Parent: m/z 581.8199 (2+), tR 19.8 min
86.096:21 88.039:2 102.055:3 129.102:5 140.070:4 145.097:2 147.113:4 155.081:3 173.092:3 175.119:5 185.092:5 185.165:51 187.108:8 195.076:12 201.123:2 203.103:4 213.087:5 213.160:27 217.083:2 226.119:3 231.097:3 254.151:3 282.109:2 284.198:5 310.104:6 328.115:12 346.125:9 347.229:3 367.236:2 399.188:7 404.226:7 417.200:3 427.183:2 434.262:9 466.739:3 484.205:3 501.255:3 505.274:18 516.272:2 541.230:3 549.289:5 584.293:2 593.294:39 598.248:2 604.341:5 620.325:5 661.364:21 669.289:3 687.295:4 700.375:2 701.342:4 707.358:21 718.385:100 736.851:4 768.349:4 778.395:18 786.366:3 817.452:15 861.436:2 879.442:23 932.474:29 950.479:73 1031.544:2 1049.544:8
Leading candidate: IVATASADSTVK
Estimated confidence: 99%
Mods: none; Calculated mass: 1161.6241 Da; Precursor mass error: +1.0 ppm; Matched intensity: 50%; Bonds covered: 10 of 11; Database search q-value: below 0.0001; Protein match: WD domain, G-beta repeat-containing protein (TGME49_214200, S8ET28); Protein's organism: Toxoplasma gondii; Measured neutral mass: 1161.625 Da
Peaks accounted for: Imm-L/I 86.096; Imm-D 88.039; y1-18 129.102; internal-AT-28 145.097; y1 147.113; internal-AT-18 155.081; internal-AT 173.092; a2 185.165; internal-TV 201.123; b2 213.160; b3 284.198; y3 347.229; b4-18 367.236; y4 434.262; y10-18^2 466.739; y11-18^2 516.272; y5 549.289; y6 620.325; y7 707.358; y8 778.395; y9-18 861.436; y9 879.442; y10-18 932.474; y10 950.479; y11-18 1031.544; y11 1049.544
Likely co-fragmented peptide: ETDVGGVTGATR (2+), giving y1 175.119; b2 231.097; b3 346.125; y4 404.226; y5 505.274; y6 604.341; y7 661.364; y8 718.385; y9 817.452

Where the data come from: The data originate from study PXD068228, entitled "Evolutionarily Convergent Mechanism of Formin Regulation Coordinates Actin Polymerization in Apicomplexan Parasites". Sample species: Toxoplasma gondii ME49. Experimental condition: strain: ME49; extract: in-gel tryptic digest. Protease for the digest: trypsin. The measurements were made on Orbitrap Eclipse.